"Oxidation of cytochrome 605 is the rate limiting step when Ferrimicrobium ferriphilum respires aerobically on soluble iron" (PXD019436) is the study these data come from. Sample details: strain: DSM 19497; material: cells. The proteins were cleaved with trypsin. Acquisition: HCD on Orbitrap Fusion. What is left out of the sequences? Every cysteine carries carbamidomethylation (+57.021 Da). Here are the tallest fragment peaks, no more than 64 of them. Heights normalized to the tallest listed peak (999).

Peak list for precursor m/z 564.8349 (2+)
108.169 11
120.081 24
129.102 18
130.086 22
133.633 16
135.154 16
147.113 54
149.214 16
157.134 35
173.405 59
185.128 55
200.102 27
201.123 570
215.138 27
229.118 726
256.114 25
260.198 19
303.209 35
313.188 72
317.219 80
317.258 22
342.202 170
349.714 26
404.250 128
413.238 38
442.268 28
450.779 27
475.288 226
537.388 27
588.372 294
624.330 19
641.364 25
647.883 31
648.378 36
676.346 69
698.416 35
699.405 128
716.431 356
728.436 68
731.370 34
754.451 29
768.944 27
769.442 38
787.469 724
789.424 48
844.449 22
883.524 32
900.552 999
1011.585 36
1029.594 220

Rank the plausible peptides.
1) VELAQLASGLK | 0.99

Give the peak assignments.
129.10,y1-H2O
130.09,y1-NH3
147.11,y1
157.13,internal-LA-CO
185.13,internal-LA
200.10,internal-AQ
201.12,a2
229.12,b2
260.20,y2
313.19,internal-LAQ
317.22,y3
342.20,b3
349.71,y7-H2O^2+
404.25,y4
413.24,b4
442.27,y9-NH3^2+
450.78,y9^2+
475.29,y5
588.37,y6
698.42,y7-H2O
699.41,y7-NH3
716.43,y7
787.47,y8
883.52,y9-NH3
900.55,y9
1011.59,y10-H2O
1029.59,y10

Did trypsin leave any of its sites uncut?
Zero missed sites.